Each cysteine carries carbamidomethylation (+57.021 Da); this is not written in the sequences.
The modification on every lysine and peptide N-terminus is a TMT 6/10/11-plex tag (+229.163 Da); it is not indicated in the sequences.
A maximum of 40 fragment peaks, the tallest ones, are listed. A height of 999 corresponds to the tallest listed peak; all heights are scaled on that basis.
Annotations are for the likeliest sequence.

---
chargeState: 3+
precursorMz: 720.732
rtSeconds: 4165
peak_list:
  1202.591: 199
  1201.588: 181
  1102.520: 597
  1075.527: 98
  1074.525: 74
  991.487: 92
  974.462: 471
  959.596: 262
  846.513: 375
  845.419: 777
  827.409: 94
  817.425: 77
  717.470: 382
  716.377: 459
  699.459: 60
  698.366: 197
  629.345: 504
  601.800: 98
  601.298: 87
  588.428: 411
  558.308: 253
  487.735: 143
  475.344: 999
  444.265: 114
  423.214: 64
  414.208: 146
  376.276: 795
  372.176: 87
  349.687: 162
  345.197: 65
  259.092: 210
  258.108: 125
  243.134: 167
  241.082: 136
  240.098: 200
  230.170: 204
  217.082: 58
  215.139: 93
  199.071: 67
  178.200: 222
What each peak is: 475.344 [y2], 376.276 [y1], 845.419 [b6], 1102.520 [b8], 629.345 [b4], 974.462 [b7], 716.377 [b5], 588.428 [y3], 717.470 [y4], 846.513 [y5], 959.596 [y6], 558.308 [b3], 259.092 [internal EE], 230.170 [cleaved tag], 240.098 [internal EQ-H2O], 1202.591 [b9 M+1], 698.366 [b5-H2O], 1201.588 [b9], 243.134 [internal LE], 241.082 [internal EE-H2O], 258.108 [internal EQ], 444.265 [b2], 1075.527 [a8 M+1], 827.409 [b6-H2O], 215.139 [internal LE-CO], 372.176 [internal LEE], 817.425 [a6], 1074.525 [a8], 199.071 [internal SE-H2O], 345.197 [b1], 699.459 [y4-H2O], 217.082 [internal SE]
Peptide: DVNASEEQVLEEIVK
Certainty: 99%
Molecular formula: C88[13C]8H160N20[15N]2O33 | Bond coverage: 14 of 14 | Organism: Mus musculus | Neutral mass: 2159.174 Da | Order taken from the database: none

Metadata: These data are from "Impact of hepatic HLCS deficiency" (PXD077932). The biological source of the sample is Mus musculus. Conditions of this sample: run type: fraction series; material: liver; genotype: Hlcs floxed; time: 24 h fasted; tmt mix: eGFP-injected control and iCre-injected Hlcs liver knockout; fraction: 23. Peptides were produced with trypsin as the protease. Instrument: Orbitrap Fusion Lumos, HCD.